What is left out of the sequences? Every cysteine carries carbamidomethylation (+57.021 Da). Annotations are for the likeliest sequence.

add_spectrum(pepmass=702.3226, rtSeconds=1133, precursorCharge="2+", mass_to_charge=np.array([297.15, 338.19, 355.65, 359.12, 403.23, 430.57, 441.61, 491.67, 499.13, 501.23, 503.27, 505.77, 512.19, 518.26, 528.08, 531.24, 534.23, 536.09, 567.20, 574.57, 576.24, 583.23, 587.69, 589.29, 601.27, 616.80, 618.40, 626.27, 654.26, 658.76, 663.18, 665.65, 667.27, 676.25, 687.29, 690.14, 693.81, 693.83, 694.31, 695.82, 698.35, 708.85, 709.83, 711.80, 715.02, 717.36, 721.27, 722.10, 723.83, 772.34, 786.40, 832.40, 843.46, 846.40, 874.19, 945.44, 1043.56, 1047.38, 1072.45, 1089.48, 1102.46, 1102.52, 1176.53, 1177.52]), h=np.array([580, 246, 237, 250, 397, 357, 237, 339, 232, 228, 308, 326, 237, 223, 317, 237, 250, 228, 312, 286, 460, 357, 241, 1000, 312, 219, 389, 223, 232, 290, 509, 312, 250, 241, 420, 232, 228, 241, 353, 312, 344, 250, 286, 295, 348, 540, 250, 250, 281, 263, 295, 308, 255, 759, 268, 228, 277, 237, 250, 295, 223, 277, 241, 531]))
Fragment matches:
589.29,y5
846.40,y7
297.15,b3-H2O
717.36,y6
687.29,b6
403.23,y3
694.31,p-NH3²⁺ M+1
1089.48,y9
1072.45,y9-NH3
1176.53,y10
501.23,y4-NH3
693.81,p-NH3²⁺
518.26,y4
Best match: NLSNEEQADQ(deam)VR
Est. probability: 0.95
Alternative assignments: none
Elemental formula: C55H90N18O25
Monoisotopic mass: 1402.6325 Da
Error: -1.3 ppm
Bonds covered: 7 of 11
From protein: Inosine-5'-monophosphate dehydrogenase (guaB, A0A0H3C768)
Residues: 71-82
Organism: Caulobacter vibrioides
Stretches of unproven order: N1-L2, N4-E5, Q10-R12

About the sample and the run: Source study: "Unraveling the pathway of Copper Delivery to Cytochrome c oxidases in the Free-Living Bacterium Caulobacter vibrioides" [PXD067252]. Species sampled: Caulobacter vibrioides NA1000. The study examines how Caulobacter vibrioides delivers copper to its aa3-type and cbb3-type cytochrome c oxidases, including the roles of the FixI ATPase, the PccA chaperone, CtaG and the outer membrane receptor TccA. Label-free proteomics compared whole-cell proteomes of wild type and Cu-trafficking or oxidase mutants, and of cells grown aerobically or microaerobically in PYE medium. Experimental condition: strain: NA1000; material: whole cells. Proteolysis: trypsin. The mass spectrometer was timsTOF Pro.